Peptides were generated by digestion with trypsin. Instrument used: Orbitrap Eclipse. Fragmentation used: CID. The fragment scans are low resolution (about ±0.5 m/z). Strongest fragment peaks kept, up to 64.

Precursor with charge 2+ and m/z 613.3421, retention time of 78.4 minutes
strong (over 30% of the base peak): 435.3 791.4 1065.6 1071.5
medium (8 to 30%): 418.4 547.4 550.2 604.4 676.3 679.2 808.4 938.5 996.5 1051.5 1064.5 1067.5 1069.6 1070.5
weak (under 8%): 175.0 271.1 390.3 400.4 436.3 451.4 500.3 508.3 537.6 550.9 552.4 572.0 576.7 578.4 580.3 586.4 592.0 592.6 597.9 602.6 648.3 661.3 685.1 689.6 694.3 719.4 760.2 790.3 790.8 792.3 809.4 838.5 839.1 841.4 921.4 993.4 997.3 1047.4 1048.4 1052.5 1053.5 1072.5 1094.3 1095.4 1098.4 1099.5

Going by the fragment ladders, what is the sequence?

The neutral mass of the precursor (m/z 613.3421, 2+) is 1224.670 Da.

Reading the y ions from the C-terminus, with water plus a proton (19.018) as the start:
y1 175.0: +156.0 = R
y3 435.3: +260.3 = a gap, perhaps E + M, or F + L/I, or L/I + M(+15.99), or P + Y
y4 550.2: +114.9 = D
y5 679.2: +129.0 = E
y6 808.4: +129.2 = E
Interval from the last y ion to the full peptide (MH+): 417.3 = L/I with the terminal +304.21

b fragments, read from the N-terminus, starting with one proton (1.007):
b1 418.4: +417.4 = L/I with the terminal +304.21
b2 547.4: +129.0 = E
b3 676.3: +128.9 = E
b4 791.4: +115.1 = D
b5 938.5: +147.1 = F
b6 1051.5: +113.0 = L/I
Step from the final b ion to the whole peptide (MH+ - H2O): 156.2 = R

The match is (tmtpro)-LEEDFIR (calculated mass 1224.667 Da). The steps do not tell L from I, so the letters chosen there are not shown by the ladders.

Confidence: 0.99
Fragment matches:
175.0,y1
435.3,y3
550.2,y4
679.2,y5
808.4,y6
418.4,b1
547.4,b2
676.3,b3
791.4,b4
938.5,b5
1051.5,b6
271.1,y2-NH3
661.3,y5-H2O
921.4,b5-NH3
390.3,a1
604.4,prec-H2O^2
436.3,y3 13C
792.3,b4 13C
809.4,y6 13C
1052.5,b6 13C